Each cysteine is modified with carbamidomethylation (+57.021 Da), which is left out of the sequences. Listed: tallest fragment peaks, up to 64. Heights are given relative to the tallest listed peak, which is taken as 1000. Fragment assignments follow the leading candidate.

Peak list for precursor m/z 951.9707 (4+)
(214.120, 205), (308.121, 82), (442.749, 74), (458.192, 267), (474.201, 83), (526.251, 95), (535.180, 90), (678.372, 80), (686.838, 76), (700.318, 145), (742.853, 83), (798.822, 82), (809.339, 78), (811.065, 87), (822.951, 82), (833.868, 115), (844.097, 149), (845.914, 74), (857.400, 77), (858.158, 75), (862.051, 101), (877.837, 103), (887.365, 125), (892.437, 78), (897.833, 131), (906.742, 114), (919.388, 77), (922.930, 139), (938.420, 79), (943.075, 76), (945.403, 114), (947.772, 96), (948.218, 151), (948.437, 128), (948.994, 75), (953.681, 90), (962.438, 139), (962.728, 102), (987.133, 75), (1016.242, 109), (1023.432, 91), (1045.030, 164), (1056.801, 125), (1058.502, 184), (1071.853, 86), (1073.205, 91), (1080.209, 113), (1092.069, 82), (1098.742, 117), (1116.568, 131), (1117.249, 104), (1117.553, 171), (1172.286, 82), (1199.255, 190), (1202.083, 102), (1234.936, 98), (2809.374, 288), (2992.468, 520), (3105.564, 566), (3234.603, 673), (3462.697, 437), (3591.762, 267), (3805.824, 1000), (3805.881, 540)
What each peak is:
  844.097 y23 3+
  2992.468 y26
  3105.564 y27
  3234.603 y28
  1116.568 y29 3+
  3462.697 y30
  3591.762 y31
  214.120 b2
  458.192 b4
  700.318 b6
  845.914 y15-NH3 2+
Peptide matches:
1. NVEDIELWLYEVEGHLASDDFGKDLTSVQNLQK 60%
Measured neutral mass: 3803.854 Da

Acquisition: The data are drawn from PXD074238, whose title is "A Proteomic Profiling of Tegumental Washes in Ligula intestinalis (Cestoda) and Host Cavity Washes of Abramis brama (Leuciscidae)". Washes in PBS with protease inhibitors; SDS lysis, TCEP reduction, chloroacetamide alkylation, S-Trap trypsin digestion; nano-LC on Aurora C18 column, 70-min gradient; timsTOF Pro positive-mode DDA-PASEF. Sample details: extract: PBS wash with protease inhibitors. Proteins were cut into peptides with trypsin. Note that the instrument was timsTOF Pro.